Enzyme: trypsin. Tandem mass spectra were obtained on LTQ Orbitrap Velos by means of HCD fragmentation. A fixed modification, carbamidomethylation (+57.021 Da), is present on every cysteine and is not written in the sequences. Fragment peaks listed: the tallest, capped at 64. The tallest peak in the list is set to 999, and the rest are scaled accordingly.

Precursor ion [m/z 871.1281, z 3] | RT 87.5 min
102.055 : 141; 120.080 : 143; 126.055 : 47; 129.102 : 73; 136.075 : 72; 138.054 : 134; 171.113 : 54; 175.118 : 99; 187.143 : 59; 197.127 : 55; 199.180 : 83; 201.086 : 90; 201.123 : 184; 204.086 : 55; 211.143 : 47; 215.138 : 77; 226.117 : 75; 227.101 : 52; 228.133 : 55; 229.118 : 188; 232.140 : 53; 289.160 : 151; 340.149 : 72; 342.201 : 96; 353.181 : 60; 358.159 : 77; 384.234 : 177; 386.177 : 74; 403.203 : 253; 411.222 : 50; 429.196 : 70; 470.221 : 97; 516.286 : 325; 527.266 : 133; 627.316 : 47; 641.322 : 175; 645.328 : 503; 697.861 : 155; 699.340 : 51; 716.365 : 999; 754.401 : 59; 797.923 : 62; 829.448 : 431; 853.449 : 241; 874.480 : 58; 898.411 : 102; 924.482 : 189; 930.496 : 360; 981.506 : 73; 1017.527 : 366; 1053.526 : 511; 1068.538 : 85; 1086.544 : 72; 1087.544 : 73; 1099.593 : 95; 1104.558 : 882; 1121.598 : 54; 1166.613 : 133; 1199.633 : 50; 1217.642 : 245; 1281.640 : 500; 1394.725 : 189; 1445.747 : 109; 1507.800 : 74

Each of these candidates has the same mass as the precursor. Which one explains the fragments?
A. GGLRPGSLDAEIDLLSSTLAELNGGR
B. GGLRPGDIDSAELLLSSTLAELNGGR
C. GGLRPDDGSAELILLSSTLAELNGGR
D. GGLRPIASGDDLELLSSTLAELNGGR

A
Totals of matched b and y ions: 27 for A, 21 for B, 21 for C and 22 for D.

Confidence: very high
Fragment matches: imm. E 102.055, int GL 171.113, y1 175.118, int TL-CO 187.143, int TL-H2O 197.127, int AE 201.086, int SL 201.123, int TL 215.138, b3 228.133, int LD 229.118, y2 232.140, y3 289.160, int EID-H2O 340.149, int IDL 342.201, int EID 358.159, b4 384.234, y4-NH3 386.177, y4 403.203, int LDAE 429.196, int PGSLD 470.221, y5 516.286, b11^2 527.266, y6-H2O 627.316, b13^2 641.322, y6 645.328, b14^2 697.861, y7-NH3 699.340, y7 716.365, b15^2 754.401, b16^2 797.923, y8 829.448, b9 853.449, b10 924.482, y9 930.496, y10 1017.527, b11 1053.526, y11-H2O 1086.544, y11-H2O 13C 1087.544, y11 1104.558, b12 1166.613, y12-H2O 1199.633, y12 1217.642, b13 1281.640, b14 1394.725, y14 1445.747, b15 1507.800